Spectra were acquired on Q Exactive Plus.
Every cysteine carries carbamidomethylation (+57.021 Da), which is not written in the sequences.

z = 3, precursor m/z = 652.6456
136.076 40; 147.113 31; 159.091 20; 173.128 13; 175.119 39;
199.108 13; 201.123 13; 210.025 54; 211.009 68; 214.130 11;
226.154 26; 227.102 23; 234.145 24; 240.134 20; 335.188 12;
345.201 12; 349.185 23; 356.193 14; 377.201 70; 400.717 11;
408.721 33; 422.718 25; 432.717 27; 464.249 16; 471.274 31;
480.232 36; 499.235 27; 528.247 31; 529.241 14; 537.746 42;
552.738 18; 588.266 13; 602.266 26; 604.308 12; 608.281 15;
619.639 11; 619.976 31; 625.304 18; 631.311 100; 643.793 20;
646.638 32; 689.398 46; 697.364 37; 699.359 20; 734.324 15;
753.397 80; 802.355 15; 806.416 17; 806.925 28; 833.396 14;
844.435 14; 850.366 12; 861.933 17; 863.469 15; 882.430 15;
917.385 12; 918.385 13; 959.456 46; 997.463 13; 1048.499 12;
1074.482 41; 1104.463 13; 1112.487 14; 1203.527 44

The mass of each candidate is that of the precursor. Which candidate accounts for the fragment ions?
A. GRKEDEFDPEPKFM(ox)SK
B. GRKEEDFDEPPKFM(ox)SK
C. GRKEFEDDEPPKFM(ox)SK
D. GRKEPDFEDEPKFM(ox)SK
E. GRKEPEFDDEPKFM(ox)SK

Best fit: E

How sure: 0.99
Identified fragments: 147.113 -> y1+ | 199.108 -> int(EP-CO) | 214.130 -> b2+ | 226.154 -> int(PK) | 227.102 -> int(EP) | 234.145 -> y2+ | 345.201 -> y6-CH4SO++ | 349.185 -> b6++ | 377.201 -> y6++ | 422.718 -> b7++ | 432.717 -> y7-H2O++ | 464.249 -> y4-CH4SO+ | 480.232 -> b8++ | 499.235 -> y8++ | 528.247 -> y4+ | 537.746 -> b9++ | 602.266 -> b10++ | 631.311 -> p-CH4SO+++ | 646.638 -> p-H2O+++ | 689.398 -> y6-CH4SO+ | 697.364 -> b6+ | 734.324 -> y12-H2O++ | 753.397 -> y6+ | 844.435 -> b7+ | 882.430 -> y7+ | 959.456 -> b8+ | 997.463 -> y8+ | 1048.499 -> y9-CH4SO+ | 1074.482 -> b9+ | 1112.487 -> y9+ | 1203.527 -> b10+